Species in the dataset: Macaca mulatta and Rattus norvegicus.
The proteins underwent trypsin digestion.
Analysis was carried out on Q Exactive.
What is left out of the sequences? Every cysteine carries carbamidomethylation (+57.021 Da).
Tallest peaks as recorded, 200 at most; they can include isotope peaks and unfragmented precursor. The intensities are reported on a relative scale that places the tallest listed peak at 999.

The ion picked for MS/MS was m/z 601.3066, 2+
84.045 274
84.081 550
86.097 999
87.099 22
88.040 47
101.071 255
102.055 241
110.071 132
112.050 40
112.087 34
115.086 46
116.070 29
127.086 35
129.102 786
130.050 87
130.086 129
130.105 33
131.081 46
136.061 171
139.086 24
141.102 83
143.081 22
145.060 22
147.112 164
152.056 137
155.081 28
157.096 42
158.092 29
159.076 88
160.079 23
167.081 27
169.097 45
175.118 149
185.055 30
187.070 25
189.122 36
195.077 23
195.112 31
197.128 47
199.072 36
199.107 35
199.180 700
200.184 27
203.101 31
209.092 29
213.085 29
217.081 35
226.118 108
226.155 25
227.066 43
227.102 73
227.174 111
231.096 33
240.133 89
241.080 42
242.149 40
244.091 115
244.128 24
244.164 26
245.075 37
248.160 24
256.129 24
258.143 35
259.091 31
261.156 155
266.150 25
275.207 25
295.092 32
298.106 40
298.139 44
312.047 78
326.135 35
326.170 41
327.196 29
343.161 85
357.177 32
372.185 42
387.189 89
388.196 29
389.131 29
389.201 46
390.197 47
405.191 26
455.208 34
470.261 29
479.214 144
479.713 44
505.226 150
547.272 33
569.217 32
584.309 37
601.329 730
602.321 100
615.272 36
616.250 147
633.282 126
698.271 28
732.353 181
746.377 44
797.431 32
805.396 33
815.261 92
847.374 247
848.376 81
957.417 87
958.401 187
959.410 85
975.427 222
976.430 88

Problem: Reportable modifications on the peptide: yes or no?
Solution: Modifications to report: none.

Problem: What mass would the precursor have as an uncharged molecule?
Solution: The value is 1200.599 Da, the product of (m/z − 1.00728) and 2.

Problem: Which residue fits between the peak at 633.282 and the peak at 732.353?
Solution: They sit 99.071 apart, and that matches valine (V) (residue mass 99.068).

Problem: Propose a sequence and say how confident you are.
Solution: LLQDVQDENK
Conf.: 99%

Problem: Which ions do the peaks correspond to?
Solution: imm(L/I) (86.10); y1-H2O (129.10); a2 (199.18); imm(K-NH3) (84.08); imm(E-H2O) (84.05); imm(Q) (101.07); y7 (847.37); imm(E) (102.06); y8 (975.43); y8-NH3 (958.40); y6 (732.35); y1 (147.11); y2 (261.16); y4 (505.23); y5-NH3 (616.25); y8-H2O²⁺ (479.21); y1-NH3 (130.09); y5 (633.28); internal QD (244.09); b2 (227.17); y8 iso1 (976.43); y8-H2O (957.42); internal QDV (343.16); y8-NH3 iso1 (959.41); y7 iso1 (848.38); imm(D) (88.04); y3 (390.20); y8-H2O²⁺ iso1 (479.71); internal DE-H2O (227.07); y3-H2O (372.19); internal LQ (242.15); internal DE (245.08); y5-H2O (615.27); internal DE-CO (217.08); y1-H2O iso1 (130.11); internal LQD (357.18); b4 (470.26); a2 iso1 (200.18); y2-NH3 (244.13); imm(L/I) iso1 (87.10)

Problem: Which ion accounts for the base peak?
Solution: m/z 86.097 is assigned as imm(L/I), that is, the immonium ion of leucine or isoleucine.

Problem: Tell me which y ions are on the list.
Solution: y1, y2, y3, y4, y5, y6, y7 and y8.

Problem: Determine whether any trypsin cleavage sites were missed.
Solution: No missed sites.

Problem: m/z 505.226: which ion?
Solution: Peak m/z 505.226 -> y4: the last 4 residues (DENK), charge 1+.